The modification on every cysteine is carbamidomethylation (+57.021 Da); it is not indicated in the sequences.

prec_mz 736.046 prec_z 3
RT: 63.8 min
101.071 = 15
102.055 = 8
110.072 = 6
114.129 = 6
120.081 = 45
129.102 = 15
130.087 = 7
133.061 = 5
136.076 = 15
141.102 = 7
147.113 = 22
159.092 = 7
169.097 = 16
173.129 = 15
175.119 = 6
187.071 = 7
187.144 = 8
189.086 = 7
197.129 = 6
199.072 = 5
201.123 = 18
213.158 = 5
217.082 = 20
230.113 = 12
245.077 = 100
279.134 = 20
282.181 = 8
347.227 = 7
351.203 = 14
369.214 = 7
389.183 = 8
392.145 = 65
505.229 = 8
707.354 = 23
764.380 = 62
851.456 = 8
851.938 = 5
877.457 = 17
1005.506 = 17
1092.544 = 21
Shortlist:
* DEFLPALSLQSGALGGSSESLK: good
Chemical formula: C96H156N24O35; Intensity explained: 79%; Bond coverage: 10 of 21; Precursor neutral mass: 2205.116 Da; Order not fixed by the main ion series: D1-E2, P5-Q10, G12-A13, G16-E19, S20-L21
Peaks accounted for: y1 147.113 | y3 347.227 | y7 707.354 | y8 764.380 | y9 877.457 | y11 1005.506 | y12 1092.544 | y18 2+ 851.456 | b2 245.077 | b3 392.145 | b4 505.229 | y1-H2O 129.102 | y1-NH3 130.087 | a2 217.082 | PA-CO internal 141.102 | PA internal 169.097 | LS-CO internal 173.129 | LS internal 201.123 | LPA internal 282.181 | PALS internal 369.214 | Q immonium 101.071 | E immonium 102.055 | F immonium 120.081

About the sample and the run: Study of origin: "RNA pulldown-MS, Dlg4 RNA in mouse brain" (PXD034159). Organism of origin: Mus musculus. Sample details: material: brain lysate; extract: RNA pulldown eluate (biotin elution). Digested with trypsin. Mass spectrometer used: Q Exactive HF.